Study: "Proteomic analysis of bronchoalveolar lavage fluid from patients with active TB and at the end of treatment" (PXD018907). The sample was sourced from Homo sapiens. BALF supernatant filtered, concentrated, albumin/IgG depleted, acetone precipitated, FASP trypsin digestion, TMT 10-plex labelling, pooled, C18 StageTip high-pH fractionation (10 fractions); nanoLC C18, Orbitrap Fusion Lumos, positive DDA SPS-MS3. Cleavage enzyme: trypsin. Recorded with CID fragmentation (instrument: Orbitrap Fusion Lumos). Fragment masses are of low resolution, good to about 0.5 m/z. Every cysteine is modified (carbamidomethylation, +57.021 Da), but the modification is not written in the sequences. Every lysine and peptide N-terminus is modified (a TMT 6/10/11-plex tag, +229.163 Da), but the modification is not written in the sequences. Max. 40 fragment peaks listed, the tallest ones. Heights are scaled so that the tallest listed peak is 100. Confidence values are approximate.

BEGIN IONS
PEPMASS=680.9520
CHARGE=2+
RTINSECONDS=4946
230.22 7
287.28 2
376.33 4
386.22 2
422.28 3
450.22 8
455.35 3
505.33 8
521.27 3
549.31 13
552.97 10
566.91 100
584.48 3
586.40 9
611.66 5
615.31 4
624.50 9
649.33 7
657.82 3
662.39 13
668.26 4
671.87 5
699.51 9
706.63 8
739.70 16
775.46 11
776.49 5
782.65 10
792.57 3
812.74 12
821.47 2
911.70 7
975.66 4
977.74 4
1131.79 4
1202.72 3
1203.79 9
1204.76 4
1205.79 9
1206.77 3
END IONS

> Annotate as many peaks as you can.
| m/z | ion |
|---|---|
| 287.28 | b1 |
| 422.28 | a2 |
| 450.22 | b2 |
| 521.27 | a3 |
| 549.31 | b3 |
| 566.91 | b6(2+) |
| 586.40 | y3 |
| 662.39 | b4 |
| 671.87 | precursor-18(2+) |
| 699.51 | y4 |
| 775.46 | b5 |
| 776.49 | b5+i |
| 812.74 | y5 |
| 911.70 | y6 |

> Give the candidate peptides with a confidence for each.
GYVIIKPL, 99%

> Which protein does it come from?
Serum amyloid P-component (APCS, P02743), residues 213 to 220.